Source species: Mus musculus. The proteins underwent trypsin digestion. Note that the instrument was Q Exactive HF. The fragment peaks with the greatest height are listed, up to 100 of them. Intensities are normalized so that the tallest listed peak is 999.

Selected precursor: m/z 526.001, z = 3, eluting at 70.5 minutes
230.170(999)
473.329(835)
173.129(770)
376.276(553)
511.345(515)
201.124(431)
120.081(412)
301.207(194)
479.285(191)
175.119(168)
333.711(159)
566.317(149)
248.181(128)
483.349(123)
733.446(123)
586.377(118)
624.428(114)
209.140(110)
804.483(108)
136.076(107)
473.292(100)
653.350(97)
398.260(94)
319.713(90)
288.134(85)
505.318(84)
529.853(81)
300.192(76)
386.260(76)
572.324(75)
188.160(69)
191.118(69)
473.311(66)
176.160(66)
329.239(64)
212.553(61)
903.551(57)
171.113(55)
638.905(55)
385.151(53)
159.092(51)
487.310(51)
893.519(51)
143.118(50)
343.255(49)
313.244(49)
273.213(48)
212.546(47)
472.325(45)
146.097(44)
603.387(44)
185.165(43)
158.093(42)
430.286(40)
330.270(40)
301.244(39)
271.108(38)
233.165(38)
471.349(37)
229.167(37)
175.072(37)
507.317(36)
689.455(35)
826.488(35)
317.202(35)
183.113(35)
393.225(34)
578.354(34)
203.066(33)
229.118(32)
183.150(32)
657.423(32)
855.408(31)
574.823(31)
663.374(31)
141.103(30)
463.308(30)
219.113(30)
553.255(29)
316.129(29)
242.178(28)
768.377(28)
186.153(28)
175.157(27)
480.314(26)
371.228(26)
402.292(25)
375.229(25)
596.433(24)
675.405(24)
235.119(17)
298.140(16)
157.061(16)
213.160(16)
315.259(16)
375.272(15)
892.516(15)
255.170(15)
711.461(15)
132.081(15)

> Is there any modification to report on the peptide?
Yes, it has a TMT 6/10/11-plex tag on K7 and a TMT 6/10/11-plex tag on K10.

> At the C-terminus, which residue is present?
Lysine (K).

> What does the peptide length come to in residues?
A total of 10 residues.

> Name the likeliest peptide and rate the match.
SIVAFLK(+229.16)DPK(+229.16)
Confidence in the match: 99%
Other candidates: none close

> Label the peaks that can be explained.
Imm-F = 120.081, a2 = 173.129, b2-H2O = 183.113, b2 = 201.124, whole tag = 230.170, b3 = 300.192, b4 = 371.228, y1 = 376.276, y4 2+ = 473.311, y2 = 473.329, y5 2+ = 529.853, internal LK(+229.16)D = 586.377, y6 2+ = 603.387, y7 2+ = 638.905, internal AFLK(+229.16) = 689.455, internal FLK(+229.16)D = 733.446

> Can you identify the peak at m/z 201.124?
The signal at m/z 201.124 corresponds to b2, namely the first 2 residues (SI), charge 1+.

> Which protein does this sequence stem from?
Protein disulfide-isomerase A5 (Pdia5, Q921X9), residues 128 to 137.

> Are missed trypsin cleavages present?
1 left uncut: after K7.